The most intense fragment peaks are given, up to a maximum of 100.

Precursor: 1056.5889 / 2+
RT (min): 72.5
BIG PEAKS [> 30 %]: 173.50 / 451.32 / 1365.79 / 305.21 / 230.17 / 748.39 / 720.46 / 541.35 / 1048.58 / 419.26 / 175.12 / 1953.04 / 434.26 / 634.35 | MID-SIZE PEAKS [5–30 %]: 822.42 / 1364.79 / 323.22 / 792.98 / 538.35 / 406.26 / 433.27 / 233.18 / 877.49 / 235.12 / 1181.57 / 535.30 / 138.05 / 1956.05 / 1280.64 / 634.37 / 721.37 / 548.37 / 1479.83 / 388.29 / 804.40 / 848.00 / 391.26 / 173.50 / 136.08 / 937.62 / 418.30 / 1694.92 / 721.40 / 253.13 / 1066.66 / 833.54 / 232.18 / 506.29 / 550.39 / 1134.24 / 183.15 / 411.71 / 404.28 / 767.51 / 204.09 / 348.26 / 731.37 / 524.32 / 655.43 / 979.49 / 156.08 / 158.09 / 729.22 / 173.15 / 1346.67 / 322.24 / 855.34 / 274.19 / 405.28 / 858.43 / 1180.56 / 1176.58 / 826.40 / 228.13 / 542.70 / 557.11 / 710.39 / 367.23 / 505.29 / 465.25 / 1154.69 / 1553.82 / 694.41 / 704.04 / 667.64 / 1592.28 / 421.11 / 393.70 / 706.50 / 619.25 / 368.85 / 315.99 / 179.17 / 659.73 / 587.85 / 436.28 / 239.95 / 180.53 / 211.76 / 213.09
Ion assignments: 158.09 is y1-NH3+ | 175.12 is y1+ | 274.19 is y2+ | 305.21 is intact tag | 367.23 is internal PVAV | 391.26 is a1+ | 419.26 is b1+ | 506.29 is b2+ | 524.32 is y5-NH3+ | 541.35 is y5+ | 634.35 is b3+ | 634.37 is y12++ | 731.37 is b4-NH3+ | 748.39 is b4+ | 767.51 is y7+ | 937.62 is y9+ | 1066.66 is y10+ | 1364.79 is y13+ | 1553.82 is b12-H2O+
Potential peptides:
1. (+304.21)-NSQNPNSEAVLLPVAVR, 99%
Formula: C85[13C]7H155N25[15N]2O29 | Error: -1.3 ppm | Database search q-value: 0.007 | Residues the ladder does not order: N6-S7, A9-V10, P13-A15

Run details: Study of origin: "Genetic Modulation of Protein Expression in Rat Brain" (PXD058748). Sample source (organism): Rattus norvegicus. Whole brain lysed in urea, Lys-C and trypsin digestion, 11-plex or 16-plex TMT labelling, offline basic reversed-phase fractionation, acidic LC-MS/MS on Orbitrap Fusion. Conditions of this sample: material: whole brain. Digest: trypsin. For these measurements the instrument was Orbitrap Fusion and fragmentation was done by HCD.